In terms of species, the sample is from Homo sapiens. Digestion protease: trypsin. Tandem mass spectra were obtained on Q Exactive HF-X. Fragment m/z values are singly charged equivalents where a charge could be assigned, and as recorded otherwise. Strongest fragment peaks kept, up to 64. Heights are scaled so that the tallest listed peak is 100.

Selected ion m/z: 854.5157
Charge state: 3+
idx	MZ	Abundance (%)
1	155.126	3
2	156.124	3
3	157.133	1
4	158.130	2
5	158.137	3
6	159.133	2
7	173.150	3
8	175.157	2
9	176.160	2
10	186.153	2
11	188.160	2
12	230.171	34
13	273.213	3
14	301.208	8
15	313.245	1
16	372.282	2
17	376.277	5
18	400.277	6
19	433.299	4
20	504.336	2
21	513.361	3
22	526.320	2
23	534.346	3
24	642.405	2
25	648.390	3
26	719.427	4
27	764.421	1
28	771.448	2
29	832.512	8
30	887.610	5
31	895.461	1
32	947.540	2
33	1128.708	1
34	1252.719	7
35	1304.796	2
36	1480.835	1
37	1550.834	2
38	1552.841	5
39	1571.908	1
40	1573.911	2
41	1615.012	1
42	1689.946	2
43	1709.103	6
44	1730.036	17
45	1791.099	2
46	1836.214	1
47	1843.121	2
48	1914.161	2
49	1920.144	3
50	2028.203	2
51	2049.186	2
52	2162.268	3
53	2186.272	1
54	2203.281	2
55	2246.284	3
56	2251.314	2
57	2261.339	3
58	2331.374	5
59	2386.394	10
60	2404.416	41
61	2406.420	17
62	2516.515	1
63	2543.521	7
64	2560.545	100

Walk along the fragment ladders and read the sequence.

Neutral mass 2560.525 Da (precursor m/z 854.5157, 3+).

Here is the y series, read from the C-terminus and starting from water plus a proton (19.018):
y1 376.277: +357.259 = K(+229.16)
y2 433.299: +57.022 = G
y3 534.346: +101.047 = T
y4 648.390: +114.044 = N
y5 719.427: +71.037 = A
y6 832.512: +113.085 = L/I
y7 947.540: +115.028 = D
y8 1304.796: +357.256 = K(+229.16)
y10 1791.099: +486.303 = a gap that could be E + K(+229.16)
y11 1920.144: +129.045 = E
y12 2049.186: +129.042 = E
y13 2162.268: +113.082 = L/I
y14 2261.339: +99.071 = V
Mass difference, last y ion to MH+: 300.19 = A with the terminal +229.16

The b series is read from the N-terminus and starts from a proton (1.007):
b1 301.208: +300.201 = A with the terminal +229.16
b2 400.277: +99.069 = V
b3 513.361: +113.084 = L/I
b4 642.405: +129.044 = E
b5 771.448: +129.043 = E
b6 1128.708: +357.260 = K(+229.16)
b8 1615.012: +486.304 = a gap that could be E + K(+229.16)
b9 1730.036: +115.024 = D
b10 1843.121: +113.085 = L/I
b11 1914.161: +71.040 = A
b12 2028.203: +114.042 = N
b14 2186.272: +158.069 = a gap that could be A + S, or G + T
Difference between MH+ less water and the last b ion: 357.25 = K(+229.16)

Given the precursor mass, the b ion at 1128.708 and the y ion at 1304.796 break bonds that are 129.04 apart: E

The peptide matched here is [TMT6plex]-AVLEEK[TMT6plex]EK[TMT6plex]DLANTGK[TMT6plex]; its mass is calculated as 2560.525 Da. The mass differences alone cannot distinguish L from I.

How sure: 0.99
Fragment assignments: whole tag = 230.171, b9 = 1730.036, y6 = 832.512, b1 = 301.208, b2 = 400.277, y1 = 376.277, y2 = 433.299, y5 = 719.427, y14 = 2261.339, y13 = 2162.268, a1 = 273.213, y4 = 648.390, y11 = 1920.144, b3 = 513.361, y3 = 534.346, b10 = 1843.121, b4 = 642.405, y8 = 1304.796, b12 = 2028.203, y12 = 2049.186, y10 = 1791.099, b11 = 1914.161, b5 = 771.448, y7 = 947.540, a2 = 372.282, b6 = 1128.708, b8 = 1615.012, b14 = 2186.272